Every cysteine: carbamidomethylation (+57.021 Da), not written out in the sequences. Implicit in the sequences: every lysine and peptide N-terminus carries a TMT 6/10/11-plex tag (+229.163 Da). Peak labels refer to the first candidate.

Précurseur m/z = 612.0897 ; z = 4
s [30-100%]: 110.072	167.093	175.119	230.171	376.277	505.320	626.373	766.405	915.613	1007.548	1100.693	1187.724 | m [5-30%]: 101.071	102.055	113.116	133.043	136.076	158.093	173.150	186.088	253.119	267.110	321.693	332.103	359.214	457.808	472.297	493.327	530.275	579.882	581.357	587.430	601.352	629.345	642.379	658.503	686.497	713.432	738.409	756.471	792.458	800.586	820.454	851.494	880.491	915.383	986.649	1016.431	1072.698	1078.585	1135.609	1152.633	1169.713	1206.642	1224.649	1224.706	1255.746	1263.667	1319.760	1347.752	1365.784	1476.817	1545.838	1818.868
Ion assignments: 376.277 is y1+ +K | 505.320 is y2+ +E | 642.379 is y3+ +H | 321.693 is y3++ | 587.430 is b1+ +K | 686.497 is b2+ +V | 457.808 is b4++ +LD | 493.327 is b5++ +A | 658.503 is a2+ | 101.071 is imm Q | 102.055 is imm E | 110.072 is imm H | 133.043 is imm C(cam) | 230.171 is intact tag
Call: KVLDANSCQSELHEK, secure
Elemental formula: C96[13C]12H180N25[15N]3O33S | Calculated mass: 2444.3302 Da | Precursor error: -0.2 ppm | Bonds covered: 7 of 14 | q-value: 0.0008 | Taxon: Homo sapiens | Measured neutral mass: 2444.330 Da | Residues whose order the peaks leave open: L3-D4, N6-L12

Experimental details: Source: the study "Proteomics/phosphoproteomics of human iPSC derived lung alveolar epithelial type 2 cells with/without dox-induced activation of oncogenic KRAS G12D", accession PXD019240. Organism(s): Homo sapiens. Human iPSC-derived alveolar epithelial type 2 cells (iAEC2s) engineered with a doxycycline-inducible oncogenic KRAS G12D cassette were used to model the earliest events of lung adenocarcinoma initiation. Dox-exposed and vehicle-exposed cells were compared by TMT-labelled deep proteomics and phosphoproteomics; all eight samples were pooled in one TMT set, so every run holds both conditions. Recorded for this sample: strain: iPSC line with NKX2-1 GFP and SFTPC tdTomato reporters; material: iPSC-derived alveolar epithelial type 2 cells; genotype: doxycycline-inducible KRAS G12D in AAVS1; extract: whole proteome; tmt mix: doxycycline vs vehicle. enzyme=trypsin. Recorded on Q Exactive HF-X. Fragments with a clear isotope pattern were recalculated as singly charged ions.